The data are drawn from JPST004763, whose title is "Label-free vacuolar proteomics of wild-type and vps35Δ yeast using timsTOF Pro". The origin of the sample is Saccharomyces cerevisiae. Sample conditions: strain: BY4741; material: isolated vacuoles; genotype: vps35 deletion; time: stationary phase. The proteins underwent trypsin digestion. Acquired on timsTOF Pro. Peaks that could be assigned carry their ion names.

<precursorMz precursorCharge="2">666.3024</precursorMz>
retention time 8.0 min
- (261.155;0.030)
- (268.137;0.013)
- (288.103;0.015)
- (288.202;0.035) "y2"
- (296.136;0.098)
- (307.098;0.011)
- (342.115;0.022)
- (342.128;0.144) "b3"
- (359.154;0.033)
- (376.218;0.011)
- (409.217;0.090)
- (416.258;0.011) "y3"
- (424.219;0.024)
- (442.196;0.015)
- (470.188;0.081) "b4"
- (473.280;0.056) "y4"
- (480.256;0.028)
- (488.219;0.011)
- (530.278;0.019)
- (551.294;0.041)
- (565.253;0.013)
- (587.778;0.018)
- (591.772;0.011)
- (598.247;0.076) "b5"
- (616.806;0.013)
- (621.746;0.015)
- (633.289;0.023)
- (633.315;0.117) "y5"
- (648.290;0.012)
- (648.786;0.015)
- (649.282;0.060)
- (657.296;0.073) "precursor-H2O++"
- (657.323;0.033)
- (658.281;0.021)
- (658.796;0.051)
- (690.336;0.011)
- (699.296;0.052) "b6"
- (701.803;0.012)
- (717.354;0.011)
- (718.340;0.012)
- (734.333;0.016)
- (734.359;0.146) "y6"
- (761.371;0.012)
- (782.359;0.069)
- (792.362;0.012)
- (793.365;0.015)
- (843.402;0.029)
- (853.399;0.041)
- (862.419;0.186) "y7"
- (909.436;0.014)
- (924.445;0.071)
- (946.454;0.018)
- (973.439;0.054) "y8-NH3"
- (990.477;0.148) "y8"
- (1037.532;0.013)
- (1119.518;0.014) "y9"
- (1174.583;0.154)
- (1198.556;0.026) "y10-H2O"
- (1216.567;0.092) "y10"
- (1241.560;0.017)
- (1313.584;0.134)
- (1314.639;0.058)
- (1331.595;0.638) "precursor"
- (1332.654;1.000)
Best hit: DPEQQTC[+57.0215]GQLR
Conf.: 99%
Elemental formula: C52H86N18O21S
Precursor mass error: -2.5 ppm
Explained intensity: 44%
Cleavages seen: 9 of 10
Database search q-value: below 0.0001
Protein's organism: Saccharomyces cerevisiae
Measured neutral mass: 1330.590 Da
Residues whose order the peaks leave open: L10-R11